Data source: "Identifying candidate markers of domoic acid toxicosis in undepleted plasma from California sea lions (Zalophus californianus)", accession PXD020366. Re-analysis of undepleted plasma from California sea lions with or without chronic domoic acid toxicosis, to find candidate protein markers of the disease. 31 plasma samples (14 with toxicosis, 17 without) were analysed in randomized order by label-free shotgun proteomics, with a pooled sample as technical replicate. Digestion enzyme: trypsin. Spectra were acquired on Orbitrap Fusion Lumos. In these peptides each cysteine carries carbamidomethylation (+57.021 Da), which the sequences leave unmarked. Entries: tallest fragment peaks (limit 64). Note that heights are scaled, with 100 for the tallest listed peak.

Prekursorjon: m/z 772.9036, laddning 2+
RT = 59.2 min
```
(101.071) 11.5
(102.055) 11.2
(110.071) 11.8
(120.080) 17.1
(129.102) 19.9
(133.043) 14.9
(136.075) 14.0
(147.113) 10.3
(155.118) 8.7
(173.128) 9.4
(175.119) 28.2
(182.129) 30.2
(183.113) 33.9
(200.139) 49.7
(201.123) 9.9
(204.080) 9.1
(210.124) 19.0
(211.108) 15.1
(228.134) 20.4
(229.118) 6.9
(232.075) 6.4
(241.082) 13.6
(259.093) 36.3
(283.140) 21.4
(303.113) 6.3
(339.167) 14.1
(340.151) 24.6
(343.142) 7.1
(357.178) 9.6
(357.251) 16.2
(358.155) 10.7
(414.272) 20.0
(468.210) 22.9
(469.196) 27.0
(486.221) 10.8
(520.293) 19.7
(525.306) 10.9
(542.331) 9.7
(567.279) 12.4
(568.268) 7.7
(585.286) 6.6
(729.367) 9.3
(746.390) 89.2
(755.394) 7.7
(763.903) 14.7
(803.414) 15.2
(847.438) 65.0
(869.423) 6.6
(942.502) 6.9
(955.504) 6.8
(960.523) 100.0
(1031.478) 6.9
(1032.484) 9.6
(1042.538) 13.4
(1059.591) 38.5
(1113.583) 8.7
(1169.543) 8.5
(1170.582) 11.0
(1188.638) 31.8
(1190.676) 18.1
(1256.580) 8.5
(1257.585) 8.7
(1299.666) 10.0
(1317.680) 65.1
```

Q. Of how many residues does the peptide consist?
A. The peptide has 13 residues.

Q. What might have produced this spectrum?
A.
* QVEEVLTPEMLTR, probability 99%

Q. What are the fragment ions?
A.
101.071 → a1+
102.055 → immonium E
175.119 → y1+
200.139 → a2+
201.123 → internal VE-CO
210.124 → b2-H2O+
211.108 → b2-NH3+
228.134 → b2+
229.118 → internal VE
241.082 → internal EE-H2O
259.093 → internal EE
339.167 → b3-H2O+
340.151 → b3-NH3+
357.178 → b3+
468.210 → b4-H2O+
469.196 → b4-NH3+
486.221 → b4+
520.293 → y4+
567.279 → b5-H2O+
568.268 → b5-NH3+
585.286 → b5+
729.367 → y6-NH3+
746.390 → y6+
763.903 → prec-H2O++
847.438 → y7+
942.502 → y8-H2O+
960.523 → y8+
1059.591 → y9+
1188.638 → y10+
1299.666 → y11-H2O+
1317.680 → y11+

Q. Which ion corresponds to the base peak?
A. What appears at m/z 960.523 is y8+, namely the last 8 residues (LTPEMLTR), charge 1+.

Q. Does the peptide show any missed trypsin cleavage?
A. No, none.

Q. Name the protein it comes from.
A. Kallistatin (SERPINA4, A0A6J2B954), residues 288 to 300.